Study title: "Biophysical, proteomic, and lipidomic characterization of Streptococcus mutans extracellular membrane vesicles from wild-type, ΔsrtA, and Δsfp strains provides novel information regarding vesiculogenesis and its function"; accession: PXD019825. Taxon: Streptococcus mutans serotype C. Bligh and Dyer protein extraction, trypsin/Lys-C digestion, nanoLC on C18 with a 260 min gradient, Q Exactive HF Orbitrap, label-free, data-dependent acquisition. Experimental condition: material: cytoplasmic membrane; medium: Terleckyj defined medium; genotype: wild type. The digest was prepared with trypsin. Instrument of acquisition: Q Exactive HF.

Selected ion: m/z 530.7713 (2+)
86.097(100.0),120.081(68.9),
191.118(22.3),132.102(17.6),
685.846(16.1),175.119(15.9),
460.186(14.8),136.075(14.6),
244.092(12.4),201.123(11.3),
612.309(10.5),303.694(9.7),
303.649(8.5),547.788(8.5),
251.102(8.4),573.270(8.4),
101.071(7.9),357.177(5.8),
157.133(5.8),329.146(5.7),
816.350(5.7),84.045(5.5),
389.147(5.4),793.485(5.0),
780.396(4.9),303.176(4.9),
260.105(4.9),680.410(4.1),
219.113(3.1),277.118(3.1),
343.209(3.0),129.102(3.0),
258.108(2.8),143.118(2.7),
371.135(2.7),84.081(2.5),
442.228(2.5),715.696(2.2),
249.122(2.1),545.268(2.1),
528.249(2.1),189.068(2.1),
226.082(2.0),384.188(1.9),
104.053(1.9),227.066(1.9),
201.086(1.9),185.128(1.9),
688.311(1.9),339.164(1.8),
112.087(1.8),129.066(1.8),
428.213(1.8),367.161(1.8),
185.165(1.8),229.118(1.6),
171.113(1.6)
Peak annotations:
  132.102 y1
  189.068 b2
  260.105 b3
  389.147 b4
  460.186 b5
  573.270 b6
  816.350 b8
  371.135 b4-H2O
  258.108 int GAE
  329.146 int GAEA
  357.177 int IQD
  428.213 int AIQD
  442.228 int EAIQ
  84.045 immonium E-H2O
  86.097 immonium L/I
  101.071 immonium Q
  104.053 immonium M
Suggested sequence: MGAEAIQDLL [0.99]
Mods: none | Theoretical neutral mass: 1059.5270 Da | Mass error: +0.9 ppm | Intensity explained: 41% | Backbone bonds with an ion: 7 of 9 | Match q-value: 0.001 | Protein: DNA-directed RNA polymerase subunit beta' (rpoC, Q8DS47) | Location: 171-180 | Species: Streptococcus mutans | Specificity: one end was not made by the enzyme | Stretches of unproven order: M1-G2, Q7-D8